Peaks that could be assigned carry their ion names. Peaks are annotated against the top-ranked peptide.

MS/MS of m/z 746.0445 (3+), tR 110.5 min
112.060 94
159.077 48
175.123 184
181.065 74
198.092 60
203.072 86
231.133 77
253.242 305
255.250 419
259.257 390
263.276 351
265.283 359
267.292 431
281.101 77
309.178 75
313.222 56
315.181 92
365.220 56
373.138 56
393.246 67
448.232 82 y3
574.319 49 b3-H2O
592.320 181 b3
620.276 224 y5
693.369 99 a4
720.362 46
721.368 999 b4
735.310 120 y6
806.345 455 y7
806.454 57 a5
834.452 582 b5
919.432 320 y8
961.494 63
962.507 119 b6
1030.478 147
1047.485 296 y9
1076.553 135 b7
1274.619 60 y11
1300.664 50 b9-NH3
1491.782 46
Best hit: [TMTpro]-DATEIQNIQIADGDIC[Carbamidomethyl]R, 99%
Elemental formula: C86[13C]7H155N25[15N]2O34S | Calculated monoisotopic mass: 2235.1126 Da | Intensity explained: 51% | Bond coverage: 11 of 16 | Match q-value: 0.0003 | Order taken from the database: D1-T3, G13-D14, I15-R17

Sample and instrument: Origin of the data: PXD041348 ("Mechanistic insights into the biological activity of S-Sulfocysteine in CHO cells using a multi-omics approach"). The sample was sourced from Cricetulus griseus. Recorded for this sample: run type: fraction series; strain: CHO-K1 GS; material: cells; extract: tryptic peptides, high pH reversed-phase fraction; fraction: fraction 1. Enzymatic digestion was performed using trypsin. The experiment used timsTOF Pro as its mass spectrometer.